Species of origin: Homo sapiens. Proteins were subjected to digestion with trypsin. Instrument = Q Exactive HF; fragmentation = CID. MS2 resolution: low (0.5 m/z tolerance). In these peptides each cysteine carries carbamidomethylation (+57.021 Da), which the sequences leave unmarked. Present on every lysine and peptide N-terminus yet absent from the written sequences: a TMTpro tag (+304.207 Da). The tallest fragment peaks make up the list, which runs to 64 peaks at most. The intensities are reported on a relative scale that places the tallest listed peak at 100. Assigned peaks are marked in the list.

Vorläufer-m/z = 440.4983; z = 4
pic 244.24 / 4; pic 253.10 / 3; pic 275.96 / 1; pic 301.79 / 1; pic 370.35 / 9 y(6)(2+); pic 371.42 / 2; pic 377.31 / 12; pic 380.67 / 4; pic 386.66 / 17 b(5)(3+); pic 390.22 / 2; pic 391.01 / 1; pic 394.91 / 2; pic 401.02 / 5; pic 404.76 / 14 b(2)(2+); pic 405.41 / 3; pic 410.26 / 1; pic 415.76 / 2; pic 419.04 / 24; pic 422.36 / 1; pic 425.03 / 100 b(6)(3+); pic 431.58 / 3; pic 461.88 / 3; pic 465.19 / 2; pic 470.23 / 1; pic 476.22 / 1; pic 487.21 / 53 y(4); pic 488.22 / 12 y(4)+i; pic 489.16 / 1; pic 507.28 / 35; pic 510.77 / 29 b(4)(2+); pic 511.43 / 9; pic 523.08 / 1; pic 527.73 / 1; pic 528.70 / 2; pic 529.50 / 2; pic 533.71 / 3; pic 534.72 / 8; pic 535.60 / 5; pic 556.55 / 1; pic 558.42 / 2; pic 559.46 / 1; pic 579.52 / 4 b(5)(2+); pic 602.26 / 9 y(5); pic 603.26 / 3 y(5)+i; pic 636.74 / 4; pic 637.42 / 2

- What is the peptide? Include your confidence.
  AKPDHDPNTR, near certain

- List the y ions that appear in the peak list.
  y4, y5 and y6.

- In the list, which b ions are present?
  b2, b4, b5 and b6.

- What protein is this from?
  5'-3' exoribonuclease 1 (XRN1, Q8IZH2), residues 190 to 199.